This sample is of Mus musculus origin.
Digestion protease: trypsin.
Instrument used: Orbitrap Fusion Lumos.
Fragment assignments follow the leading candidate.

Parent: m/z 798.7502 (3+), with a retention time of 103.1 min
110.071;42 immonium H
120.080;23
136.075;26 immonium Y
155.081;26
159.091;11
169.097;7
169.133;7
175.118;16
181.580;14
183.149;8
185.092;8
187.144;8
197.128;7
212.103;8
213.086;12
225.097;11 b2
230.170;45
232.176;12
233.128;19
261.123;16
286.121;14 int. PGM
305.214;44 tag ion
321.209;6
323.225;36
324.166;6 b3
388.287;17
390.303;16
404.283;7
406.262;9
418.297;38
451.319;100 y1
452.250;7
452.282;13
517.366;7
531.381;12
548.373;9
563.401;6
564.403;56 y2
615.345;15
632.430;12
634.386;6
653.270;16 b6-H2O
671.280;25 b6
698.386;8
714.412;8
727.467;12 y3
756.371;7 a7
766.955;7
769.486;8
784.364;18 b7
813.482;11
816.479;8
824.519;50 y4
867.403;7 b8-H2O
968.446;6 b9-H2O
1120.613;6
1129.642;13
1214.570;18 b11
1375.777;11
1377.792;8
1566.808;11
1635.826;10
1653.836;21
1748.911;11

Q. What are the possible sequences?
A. HSVESMITTLDPGMAPYIK[TMTpro] [99%]

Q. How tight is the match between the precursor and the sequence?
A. The error is -0.3 ppm, given a calculated m/z of 798.7505.

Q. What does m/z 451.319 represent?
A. At m/z 451.319: y1, corresponding to the last residue (K), charge 1+.

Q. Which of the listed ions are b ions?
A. b2, b3, b6, b7 and b11.

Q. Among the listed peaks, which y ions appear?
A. y1, y2, y3 and y4.